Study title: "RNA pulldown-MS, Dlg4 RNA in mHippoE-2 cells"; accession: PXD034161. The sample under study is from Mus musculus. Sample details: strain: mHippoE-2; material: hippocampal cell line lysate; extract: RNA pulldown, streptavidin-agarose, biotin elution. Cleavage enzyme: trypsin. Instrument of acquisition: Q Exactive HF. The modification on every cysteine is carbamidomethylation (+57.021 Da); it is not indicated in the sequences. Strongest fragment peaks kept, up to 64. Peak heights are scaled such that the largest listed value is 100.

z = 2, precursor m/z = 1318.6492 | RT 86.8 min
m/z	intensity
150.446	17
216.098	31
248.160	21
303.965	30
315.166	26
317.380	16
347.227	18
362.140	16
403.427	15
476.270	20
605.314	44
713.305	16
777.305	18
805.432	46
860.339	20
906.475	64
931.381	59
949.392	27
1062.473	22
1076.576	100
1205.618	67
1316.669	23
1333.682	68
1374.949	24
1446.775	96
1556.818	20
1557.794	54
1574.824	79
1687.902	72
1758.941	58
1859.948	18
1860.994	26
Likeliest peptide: SQVM(+15.99)DEATALQLQEGLTSIEEVTK
Est. probability: 0.99
PTMs: oxidation on M4
Elemental formula: C110H186N28O44S
Calculated monoisotopic mass: 2635.2898 Da
Precursor error: -2.3 ppm
Backbone bonds with an ion: 16 of 23
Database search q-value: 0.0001
Source protein: Plectin (Plec, Q9QXS1)
Residues: 4044-4067
Order not fixed by the main ion series: S1-Q2, M4-A7, G15-L16, S18-I19, T23-K24
Ions assigned:
248.160  y2
347.227  y3
476.270  y4
605.314  y5
805.432  y7
906.475  y8
1076.576  y10
1205.618  y11
1333.682  y12
1446.775  y13
1574.824  y14
1687.902  y15
1758.941  y16
216.098  b2
315.166  b3
777.305  b7
949.392  b9
1062.473  b10
1316.669  y12-NH3
1556.818  y14-H2O
1557.794  y14-NH3
713.305  b7-CH4SO
860.339  b8-H2O
931.381  b9-H2O
362.140  internal VM(+15.99)D